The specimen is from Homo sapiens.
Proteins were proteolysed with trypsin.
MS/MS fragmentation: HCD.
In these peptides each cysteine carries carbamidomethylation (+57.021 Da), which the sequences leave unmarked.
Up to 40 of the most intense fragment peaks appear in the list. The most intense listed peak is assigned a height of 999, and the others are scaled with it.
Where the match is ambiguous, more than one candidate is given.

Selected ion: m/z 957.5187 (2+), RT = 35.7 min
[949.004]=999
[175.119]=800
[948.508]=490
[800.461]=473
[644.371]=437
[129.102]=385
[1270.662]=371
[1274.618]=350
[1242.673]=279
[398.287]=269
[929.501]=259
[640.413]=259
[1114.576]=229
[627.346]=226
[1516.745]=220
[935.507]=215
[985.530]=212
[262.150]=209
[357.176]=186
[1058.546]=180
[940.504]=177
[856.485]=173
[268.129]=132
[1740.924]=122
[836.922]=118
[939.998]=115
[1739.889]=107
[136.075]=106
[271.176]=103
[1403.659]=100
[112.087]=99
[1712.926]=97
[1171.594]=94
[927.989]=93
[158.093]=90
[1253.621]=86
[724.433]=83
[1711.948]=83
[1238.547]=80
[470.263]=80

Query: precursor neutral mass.
M = (m/z − 1.00728) × 2 = 1913.023 Da.

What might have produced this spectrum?
#1 KIRLESEEEGVPSTAIR - high, 99%

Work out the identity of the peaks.
m/z 112.09: Imm-R-NH3
m/z 158.09: y1-NH3
m/z 175.12: y1
m/z 271.18: y2-NH3
m/z 357.18: int. PSTA
m/z 398.29: b3
m/z 470.26: int. PSTAI
m/z 627.35: y6-NH3
m/z 640.41: b5
m/z 644.37: y6
m/z 800.46: y8
m/z 836.92: y15^2+
m/z 856.49: b7
m/z 929.50: y9
m/z 948.51: precursor-H2O^2+
m/z 949.00: precursor-NH3^2+
m/z 985.53: b8
m/z 1058.55: y10
m/z 1114.58: b9
m/z 1171.59: b10
m/z 1242.67: a11
m/z 1270.66: b11
m/z 1274.62: y12
m/z 1403.66: y13
m/z 1516.75: y14

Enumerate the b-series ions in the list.
b3, b5, b7, b8, b9, b10 and b11.

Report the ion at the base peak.
That peak, m/z 949.004, is precursor-NH3^2+: the whole peptide after loss of ammonia.